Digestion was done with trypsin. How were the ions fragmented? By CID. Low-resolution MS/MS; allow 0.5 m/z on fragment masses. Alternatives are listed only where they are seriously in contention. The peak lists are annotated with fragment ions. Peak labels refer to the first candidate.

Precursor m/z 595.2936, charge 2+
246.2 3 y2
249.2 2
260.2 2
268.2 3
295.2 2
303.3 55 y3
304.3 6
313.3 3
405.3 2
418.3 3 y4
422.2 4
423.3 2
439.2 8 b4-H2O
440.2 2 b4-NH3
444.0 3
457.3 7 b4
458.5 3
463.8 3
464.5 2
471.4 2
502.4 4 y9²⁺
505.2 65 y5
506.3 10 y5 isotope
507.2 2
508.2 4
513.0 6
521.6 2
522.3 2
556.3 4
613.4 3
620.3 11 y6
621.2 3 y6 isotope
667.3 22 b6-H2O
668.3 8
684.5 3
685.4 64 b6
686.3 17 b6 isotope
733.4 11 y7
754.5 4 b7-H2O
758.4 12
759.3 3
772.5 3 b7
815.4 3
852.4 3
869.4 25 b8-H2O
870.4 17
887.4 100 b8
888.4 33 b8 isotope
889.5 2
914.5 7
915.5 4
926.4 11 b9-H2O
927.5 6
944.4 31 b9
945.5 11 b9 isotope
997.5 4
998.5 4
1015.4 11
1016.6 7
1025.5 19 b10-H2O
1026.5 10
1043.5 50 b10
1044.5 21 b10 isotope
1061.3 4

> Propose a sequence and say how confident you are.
{"EGNRLDSDGVK": "99%"}